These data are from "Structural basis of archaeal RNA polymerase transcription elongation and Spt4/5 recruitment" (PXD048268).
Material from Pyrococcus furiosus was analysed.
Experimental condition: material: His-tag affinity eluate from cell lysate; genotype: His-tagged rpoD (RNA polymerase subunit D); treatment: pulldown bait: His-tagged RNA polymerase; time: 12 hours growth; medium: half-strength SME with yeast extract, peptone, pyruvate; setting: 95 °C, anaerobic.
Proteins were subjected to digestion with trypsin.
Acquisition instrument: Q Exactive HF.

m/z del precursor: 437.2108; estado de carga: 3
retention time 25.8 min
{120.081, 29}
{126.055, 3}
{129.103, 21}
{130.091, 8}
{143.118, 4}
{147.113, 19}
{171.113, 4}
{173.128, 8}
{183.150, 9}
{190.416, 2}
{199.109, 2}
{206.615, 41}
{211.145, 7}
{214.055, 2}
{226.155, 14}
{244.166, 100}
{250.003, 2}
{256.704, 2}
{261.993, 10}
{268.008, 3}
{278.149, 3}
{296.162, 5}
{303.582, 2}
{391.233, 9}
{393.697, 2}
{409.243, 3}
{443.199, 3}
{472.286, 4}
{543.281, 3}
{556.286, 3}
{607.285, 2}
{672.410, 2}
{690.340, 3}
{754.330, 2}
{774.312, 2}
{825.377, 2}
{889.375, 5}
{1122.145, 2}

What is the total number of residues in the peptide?
The peptide has 11 residues.

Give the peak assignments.
147.11  y(1) +K
244.17  y(2) +P
607.29  y(5) +TM[+15.9949]D
754.33  y(6) +F
211.15  b(2) +IP
409.24  b(4) +PT
556.29  b(5) +M[+15.9949]
129.10  y(1)-H2O
226.16  y(2)-H2O
543.28  y(5)-CH4SO
391.23  b(4)-H2O
183.15  a(2)
171.11  int. PT-CO
199.11  int. PT
278.15  int. PPT-H2O
296.16  int. PPT
443.20  int. PPTM[+15.9949]
120.08  immonium F

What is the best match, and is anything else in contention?
IPPTM[+15.9949]FTM[+15.9949]DPK (prob. 99%)